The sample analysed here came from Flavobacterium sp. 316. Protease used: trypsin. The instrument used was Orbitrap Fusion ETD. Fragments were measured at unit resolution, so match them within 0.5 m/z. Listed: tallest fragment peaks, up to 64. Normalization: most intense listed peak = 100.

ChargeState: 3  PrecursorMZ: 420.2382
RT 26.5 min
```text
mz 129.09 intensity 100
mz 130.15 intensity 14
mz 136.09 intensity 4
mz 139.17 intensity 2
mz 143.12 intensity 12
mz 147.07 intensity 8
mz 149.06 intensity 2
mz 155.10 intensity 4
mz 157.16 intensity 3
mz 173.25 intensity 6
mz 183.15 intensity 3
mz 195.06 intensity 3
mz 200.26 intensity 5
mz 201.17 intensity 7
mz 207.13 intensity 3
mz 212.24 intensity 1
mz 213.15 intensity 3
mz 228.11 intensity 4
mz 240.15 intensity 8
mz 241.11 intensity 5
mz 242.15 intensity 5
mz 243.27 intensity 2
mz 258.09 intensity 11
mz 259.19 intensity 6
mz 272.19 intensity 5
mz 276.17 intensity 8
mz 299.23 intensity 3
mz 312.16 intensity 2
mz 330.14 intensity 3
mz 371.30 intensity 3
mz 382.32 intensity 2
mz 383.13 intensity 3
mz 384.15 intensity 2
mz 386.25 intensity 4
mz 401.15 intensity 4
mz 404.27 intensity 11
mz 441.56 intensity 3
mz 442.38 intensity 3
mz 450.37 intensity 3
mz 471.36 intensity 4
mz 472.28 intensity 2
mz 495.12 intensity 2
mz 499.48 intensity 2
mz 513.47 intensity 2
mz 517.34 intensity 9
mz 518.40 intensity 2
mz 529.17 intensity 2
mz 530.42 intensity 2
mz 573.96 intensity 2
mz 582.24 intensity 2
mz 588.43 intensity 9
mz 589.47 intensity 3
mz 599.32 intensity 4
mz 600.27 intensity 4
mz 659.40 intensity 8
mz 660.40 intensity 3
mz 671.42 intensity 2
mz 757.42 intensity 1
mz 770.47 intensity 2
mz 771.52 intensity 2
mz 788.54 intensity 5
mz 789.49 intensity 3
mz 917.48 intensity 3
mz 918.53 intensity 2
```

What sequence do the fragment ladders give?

The 3+ precursor at m/z 420.2382 corresponds to a neutral mass of 1257.693 Da.

y ions in order from the C-terminus, measured from water plus a proton (19.018):
y1 147.07: +128.05 = K/Q
y2 276.17: +129.10 = E
y3 404.27: +128.10 = K/Q
y4 517.34: +113.07 = L/I
y5 588.43: +71.09 = A
y6 659.40: +70.97 = A
y7 788.54: +129.14 = E
y8 917.48: +128.94 = E
Step from the final y ion to the whole peptide (MH+): 341.22 = an unread stretch

Here is the b series, read from the N-terminus and starting from a proton (1.007):
b2 200.26: +199.25 = a gap that fits A + K/Q (order open)
b? 471.36: +271.10 = a gap that fits D + R (order open)
b? 600.27: +128.91 = E
b? 671.42: +71.15 = A

Between the cleavages of b 200.26 and y 917.48, by the precursor mass: 141.97 = maybe A + A

Result: <gap 199.25><gap 141.97>EEAAL(K/Q)E(K/Q), incomplete where a mass is shown. Each L may be isoleucine.

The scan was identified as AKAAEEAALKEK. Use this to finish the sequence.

AK accounts for the 199.25 gap (calc. 199.132).
AA accounts for the 141.97 gap (calc. 142.074).
Total: 1257.693 Da calculated, 1257.693 Da from the precursor.

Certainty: very high, 99%
Annotation: 147.07 (y1) | 276.17 (y2) | 404.27 (y3) | 517.34 (y4) | 588.43 (y5) | 659.40 (y6) | 788.54 (y7) | 917.48 (y8) | 200.26 (b2) | 471.36 (b5) | 600.27 (b6) | 671.42 (b7) | 129.09 (y1-H2O) | 770.47 (y7-H2O) | 183.15 (b2-NH3) | 258.09 (y2-H2O or y7-NH3³⁺) | 518.40 (y4+i) | 589.47 (y5+i) | 660.40 (y6+i) | 789.49 (y7+i) | 918.53 (y8+i)